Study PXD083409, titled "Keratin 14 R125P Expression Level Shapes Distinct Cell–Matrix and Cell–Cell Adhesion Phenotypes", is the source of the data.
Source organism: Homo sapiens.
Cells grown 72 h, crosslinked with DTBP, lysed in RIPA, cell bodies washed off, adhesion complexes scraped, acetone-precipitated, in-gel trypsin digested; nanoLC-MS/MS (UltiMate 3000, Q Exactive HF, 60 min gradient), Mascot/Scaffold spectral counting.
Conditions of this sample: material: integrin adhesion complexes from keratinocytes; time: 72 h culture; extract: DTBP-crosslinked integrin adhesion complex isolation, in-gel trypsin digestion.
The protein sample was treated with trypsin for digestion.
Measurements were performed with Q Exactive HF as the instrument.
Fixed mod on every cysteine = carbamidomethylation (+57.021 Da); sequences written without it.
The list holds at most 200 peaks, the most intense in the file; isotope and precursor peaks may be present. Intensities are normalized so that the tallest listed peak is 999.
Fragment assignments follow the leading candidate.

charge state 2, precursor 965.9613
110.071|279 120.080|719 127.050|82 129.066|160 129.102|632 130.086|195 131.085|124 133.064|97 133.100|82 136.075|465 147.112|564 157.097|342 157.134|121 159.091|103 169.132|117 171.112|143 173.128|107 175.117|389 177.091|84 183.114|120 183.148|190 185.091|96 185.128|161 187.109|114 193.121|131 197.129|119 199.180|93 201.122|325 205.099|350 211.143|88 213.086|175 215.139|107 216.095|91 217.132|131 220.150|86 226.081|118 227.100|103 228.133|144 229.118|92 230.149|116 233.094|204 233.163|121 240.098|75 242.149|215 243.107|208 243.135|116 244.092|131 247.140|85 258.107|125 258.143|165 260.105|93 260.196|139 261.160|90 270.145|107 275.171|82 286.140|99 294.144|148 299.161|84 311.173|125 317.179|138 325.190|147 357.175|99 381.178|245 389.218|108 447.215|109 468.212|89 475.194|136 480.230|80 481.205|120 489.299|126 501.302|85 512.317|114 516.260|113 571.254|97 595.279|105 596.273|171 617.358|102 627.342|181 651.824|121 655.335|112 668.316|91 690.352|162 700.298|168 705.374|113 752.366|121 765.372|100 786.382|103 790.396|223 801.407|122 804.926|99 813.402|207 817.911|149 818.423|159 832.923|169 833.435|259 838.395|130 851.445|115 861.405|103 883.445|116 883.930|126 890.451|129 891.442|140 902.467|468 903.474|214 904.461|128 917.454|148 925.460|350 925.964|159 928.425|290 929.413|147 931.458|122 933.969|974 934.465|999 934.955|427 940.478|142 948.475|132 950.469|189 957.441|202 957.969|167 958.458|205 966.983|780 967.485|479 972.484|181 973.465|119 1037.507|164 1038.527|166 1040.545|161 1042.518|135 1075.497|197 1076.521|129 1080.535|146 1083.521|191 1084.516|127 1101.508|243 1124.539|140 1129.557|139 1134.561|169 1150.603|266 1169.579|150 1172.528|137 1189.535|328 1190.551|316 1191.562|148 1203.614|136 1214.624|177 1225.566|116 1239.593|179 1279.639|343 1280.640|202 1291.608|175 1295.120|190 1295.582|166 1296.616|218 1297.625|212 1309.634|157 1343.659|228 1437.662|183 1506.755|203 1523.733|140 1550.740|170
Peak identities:
| m/z | ion |
|---|---|
| 147.112 | y1 +K |
| 294.144 | y2 +M[+15.9949] |
| 381.178 | y3 +S |
| 1101.508 | y9 |
| 1343.659 | y11 +EI |
| 233.094 | b2 +TM |
| 475.194 | b4 +QN |
| 1437.662 | b12 |
| 1550.740 | b13 +L |
| 129.102 | y1-H2O |
| 130.086 | y1-NH3 |
| 230.149 | y2-CH4SO |
| 317.179 | y3-CH4SO |
| 1083.521 | y9-H2O |
| 1150.603 | y10-CH4SO |
| 1279.639 | y11-CH4SO |
| 571.254 | b5-NH3 |
| 700.298 | b6-NH3 |
| 1291.608 | b11-H2O |
| 205.099 | a2 |
| 957.441 | precursor-NH3++ |
| 1084.516 | y9-H2O M+1 |
| 1280.640 | y11-CH4SO M+1 |
Candidate sequences:
  TMQNLEIELQSQLSM[+15.9949]K + a sodium ion in place of a proton (+21.982 Da) (site open) (confidence 90%)
Protein: Keratin, type I cytoskeletal 14 (KRT14, P02533)
Location: 337-352